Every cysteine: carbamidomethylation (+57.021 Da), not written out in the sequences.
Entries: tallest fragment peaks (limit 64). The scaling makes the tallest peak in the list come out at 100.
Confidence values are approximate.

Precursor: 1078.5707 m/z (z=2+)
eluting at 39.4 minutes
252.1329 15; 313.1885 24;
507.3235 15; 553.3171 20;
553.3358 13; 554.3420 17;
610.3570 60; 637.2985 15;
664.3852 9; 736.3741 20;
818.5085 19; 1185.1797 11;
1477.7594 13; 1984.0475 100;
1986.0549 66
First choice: ATPAIVGAPVICVGNVTM(ox)GGAGK
Reliability: tentative, 60%
Other possibilities: something unlisted (tentative, 40%)
Peak identities: 252.1329 b3-H2O, 553.3358 b6, 610.3570 b7, 637.2985 y7, 736.3741 y8, 1984.0475 y21

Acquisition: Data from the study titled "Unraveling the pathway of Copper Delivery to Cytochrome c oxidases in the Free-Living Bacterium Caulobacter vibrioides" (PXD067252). The analysed material came from Caulobacter vibrioides NA1000. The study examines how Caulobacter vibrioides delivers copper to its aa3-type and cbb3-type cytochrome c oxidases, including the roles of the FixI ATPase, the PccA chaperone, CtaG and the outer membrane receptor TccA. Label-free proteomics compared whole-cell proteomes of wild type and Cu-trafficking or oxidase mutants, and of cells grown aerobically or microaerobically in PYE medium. Protease: trypsin. Analysis was carried out on timsTOF Pro.